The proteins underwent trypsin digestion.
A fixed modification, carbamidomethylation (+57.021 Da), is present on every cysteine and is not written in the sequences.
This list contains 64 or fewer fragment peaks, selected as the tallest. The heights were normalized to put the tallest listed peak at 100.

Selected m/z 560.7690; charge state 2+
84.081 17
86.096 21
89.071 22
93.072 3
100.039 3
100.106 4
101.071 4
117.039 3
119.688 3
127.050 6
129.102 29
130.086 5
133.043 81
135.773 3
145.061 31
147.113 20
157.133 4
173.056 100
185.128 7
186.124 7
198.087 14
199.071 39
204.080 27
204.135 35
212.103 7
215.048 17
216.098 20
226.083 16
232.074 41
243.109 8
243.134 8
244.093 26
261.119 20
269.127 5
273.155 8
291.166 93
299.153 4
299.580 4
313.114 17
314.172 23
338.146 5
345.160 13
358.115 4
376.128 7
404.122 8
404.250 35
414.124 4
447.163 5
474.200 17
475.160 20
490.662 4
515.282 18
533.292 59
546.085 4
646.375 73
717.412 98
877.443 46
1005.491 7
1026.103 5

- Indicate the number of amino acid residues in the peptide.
  It contains 11 residues.

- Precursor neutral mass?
  The expression (m/z − 1.00728) × 2 evaluates to 1119.523 Da.

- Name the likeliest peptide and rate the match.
  N(+0.98)GACAIEISGK, high, 99%

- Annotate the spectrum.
  147.113  y1
204.135  y2
291.166  y3
404.250  y4
533.292  y5
646.375  y6
717.412  y7
877.443  y8
1005.491  y10
173.056  b2
244.093  b3
404.122  b4
475.160  b5
129.102  y1-18
130.086  y1-17
186.124  y2-18
273.155  y3-18
515.282  y5-18
226.083  b3-18
145.061  a2
216.098  a3
376.128  a4
447.163  a5
157.133  AI-28 internal
185.128  AI internal
204.080  AC-28 internal
232.074  AC internal
243.134  IE internal
314.172  AIE internal
345.160  CAI internal
474.200  CAIE internal
84.081  immonium K-17
86.096  immonium L/I
133.043  immonium C(cam)

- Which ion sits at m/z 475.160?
  Peak m/z 475.160 -> b5: the first 5 residues (NGACA), charge 1+.

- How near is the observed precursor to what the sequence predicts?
  Referenced to the computed m/z of 560.7688, the error is +0.4 ppm.

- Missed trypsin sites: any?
  Missed sites: 0.